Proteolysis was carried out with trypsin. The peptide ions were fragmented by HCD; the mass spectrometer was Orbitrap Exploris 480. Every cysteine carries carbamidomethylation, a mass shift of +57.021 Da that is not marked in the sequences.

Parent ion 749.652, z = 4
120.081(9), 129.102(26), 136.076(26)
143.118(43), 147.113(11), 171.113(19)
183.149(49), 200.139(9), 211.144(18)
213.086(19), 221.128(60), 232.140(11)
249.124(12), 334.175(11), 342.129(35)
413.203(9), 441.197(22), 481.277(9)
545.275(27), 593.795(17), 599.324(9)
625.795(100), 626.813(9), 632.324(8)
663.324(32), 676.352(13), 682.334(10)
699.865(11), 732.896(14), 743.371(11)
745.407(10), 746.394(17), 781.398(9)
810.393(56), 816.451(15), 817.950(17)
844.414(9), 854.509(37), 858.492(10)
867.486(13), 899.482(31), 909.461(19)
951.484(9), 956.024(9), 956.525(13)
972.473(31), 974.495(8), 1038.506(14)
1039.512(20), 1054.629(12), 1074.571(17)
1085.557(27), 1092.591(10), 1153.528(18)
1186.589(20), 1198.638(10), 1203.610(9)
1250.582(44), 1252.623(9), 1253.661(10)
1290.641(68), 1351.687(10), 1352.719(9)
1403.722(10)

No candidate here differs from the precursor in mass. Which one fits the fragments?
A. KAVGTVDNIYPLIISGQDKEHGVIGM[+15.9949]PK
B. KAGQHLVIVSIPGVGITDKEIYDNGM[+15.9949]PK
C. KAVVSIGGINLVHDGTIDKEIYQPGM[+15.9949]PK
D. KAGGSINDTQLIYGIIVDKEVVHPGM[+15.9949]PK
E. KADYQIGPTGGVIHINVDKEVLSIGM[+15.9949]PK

KAGGSINDTQLIYGIIVDKEVVHPGM[+15.9949]PK, choice D. Matching the b and y ions to the spectrum gives 2 for A, 2 for B, 4 for C, 16 for D and 3 for E.

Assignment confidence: 0.98
Fragment annotation: b3-18^2 at 120.081; y1-18 at 129.102; imm(Y) at 136.076; y1 at 147.113; b2 at 200.139; IYG internal at 334.175; y5-64 at 481.277; y5 at 545.275; y12^2 at 676.352; y6 at 682.334; y26^4 at 699.865; y13^2 at 732.896; b8 at 743.371; y7 at 781.398; y15^2 at 817.950; b9 at 844.414; y16-64^2 at 867.486; y16^2 at 899.482; y17^2 at 956.024; y17^2+i at 956.525; b10 at 972.473; b11 at 1085.557; b12 at 1198.638; y11 at 1252.623